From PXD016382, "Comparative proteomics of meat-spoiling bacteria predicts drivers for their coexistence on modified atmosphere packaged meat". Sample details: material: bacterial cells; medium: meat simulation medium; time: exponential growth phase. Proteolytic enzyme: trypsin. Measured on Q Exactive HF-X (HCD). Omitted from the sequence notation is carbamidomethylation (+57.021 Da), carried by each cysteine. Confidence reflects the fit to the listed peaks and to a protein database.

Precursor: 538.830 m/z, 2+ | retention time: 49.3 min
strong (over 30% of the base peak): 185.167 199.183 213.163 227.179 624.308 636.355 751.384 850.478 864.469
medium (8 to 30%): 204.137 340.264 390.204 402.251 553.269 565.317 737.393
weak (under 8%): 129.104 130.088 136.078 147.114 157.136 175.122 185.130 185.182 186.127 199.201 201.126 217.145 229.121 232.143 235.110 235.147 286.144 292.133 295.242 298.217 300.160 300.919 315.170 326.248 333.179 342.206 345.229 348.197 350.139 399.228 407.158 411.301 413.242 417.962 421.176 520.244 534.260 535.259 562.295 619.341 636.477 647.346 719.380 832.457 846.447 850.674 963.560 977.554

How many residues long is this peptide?
Number of residues: 10.

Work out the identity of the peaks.
  147.114 y1 +K
  204.137 y2 +G
  333.179 y3 +E
  390.204 y4 +G
  553.269 y5 +Y
  624.308 y6 +A
  737.393 y7 +I
  850.478 y8 +L
  963.560 y9 +I
  227.179 b2 +II
  340.264 b3 +L
  129.104 y1-H2O
  130.088 y1-NH3
  186.127 y2-H2O
  315.170 y3-H2O
  535.259 y5-H2O
  719.380 y7-H2O
  199.183 a2
  157.136 internal IA-CO
  185.130 internal IA
  235.110 internal AY
  292.133 internal AYG
  298.217 internal LIA
  348.197 internal IAY
  350.139 internal YGE
  411.301 internal ILIA
  421.176 internal AYGE
  136.078 Y immonium

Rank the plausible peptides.
IILIAYGEGK (confidence 0.99)
Apparently also in the isolation window: VILDAYGLGR/2 at m/z 538.82, with y1 175.122, b2 213.163, y2 232.143, b3 326.248, y3 345.229, y4 402.251, y5 565.317, y6 636.355, y7 751.384, y8 864.469, y9 977.554